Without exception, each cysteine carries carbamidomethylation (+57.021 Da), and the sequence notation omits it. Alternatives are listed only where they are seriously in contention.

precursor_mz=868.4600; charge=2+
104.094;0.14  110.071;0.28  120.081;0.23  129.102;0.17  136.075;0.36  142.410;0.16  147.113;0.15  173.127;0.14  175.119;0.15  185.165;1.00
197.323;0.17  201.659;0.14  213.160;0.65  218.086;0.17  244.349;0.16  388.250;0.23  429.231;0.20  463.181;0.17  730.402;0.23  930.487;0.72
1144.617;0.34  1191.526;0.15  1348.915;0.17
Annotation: 147.113 (y1) | 388.250 (y3) | 730.402 (y7) | 930.487 (y9) | 1144.617 (y11) | 213.160 (b2) | 429.231 (b4) | 129.102 (y1-H2O) | 185.165 (a2) | 136.075 (immonium Y)
Top hit: IVTDYTLAEAEAALQK - 90%
Monoisotopic mass: 1734.9040 Da | Error: +0.8 ppm | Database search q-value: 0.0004 | Protein: Harmonin (USH1C, Q9Y6N9) | Organism: Homo sapiens | Measured neutral mass: 1734.905 Da | Stretches of unproven order: I1-V2, T3-D4, T6-L7, A8-E9, A10-A13, L14-Q15

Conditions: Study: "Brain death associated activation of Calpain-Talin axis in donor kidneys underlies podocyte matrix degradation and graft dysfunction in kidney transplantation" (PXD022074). The sample was prepared from Homo sapiens. Sample details: run type: fraction series; material: kidney cortex biopsy, pooled; fraction: gel slice 11. Digestion of the proteins employed trypsin. Which instrument? Q Exactive HF.